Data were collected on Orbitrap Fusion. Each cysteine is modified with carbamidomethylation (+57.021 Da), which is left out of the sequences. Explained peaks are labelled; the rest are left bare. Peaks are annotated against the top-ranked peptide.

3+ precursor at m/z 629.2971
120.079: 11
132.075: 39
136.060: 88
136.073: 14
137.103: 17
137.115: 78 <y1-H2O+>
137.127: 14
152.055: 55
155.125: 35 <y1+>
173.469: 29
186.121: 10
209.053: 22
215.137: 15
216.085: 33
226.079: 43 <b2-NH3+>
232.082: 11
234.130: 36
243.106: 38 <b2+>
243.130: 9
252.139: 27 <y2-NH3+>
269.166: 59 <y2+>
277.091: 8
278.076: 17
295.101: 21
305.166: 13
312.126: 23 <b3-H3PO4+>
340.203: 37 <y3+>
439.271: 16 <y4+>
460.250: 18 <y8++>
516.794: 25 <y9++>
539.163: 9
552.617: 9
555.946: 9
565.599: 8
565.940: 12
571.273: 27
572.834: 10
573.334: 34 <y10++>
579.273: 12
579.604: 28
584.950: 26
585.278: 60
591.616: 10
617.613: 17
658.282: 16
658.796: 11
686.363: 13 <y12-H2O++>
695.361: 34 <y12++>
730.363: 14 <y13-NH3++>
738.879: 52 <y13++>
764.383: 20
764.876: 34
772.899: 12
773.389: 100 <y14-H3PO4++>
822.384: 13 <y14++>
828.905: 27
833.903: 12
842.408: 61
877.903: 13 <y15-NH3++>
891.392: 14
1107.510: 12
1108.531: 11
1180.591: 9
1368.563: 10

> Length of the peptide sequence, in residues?
Peptide length = 16 residues.

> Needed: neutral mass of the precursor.
1884.869 Da [(m/z − 1.00728) × 3].

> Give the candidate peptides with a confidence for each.
NQS(+79.97)SEDILR(+10.01)DAQVANK(+8.01) - probable, 90% / NQSS(+79.97)EDILR(+10.01)DAQVANK(+8.01) - unlikely, 5%
The peaks do not settle the modification site.

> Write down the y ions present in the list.
y1, y2, y3, y4, y8, y9, y10, y12, y13 and y14.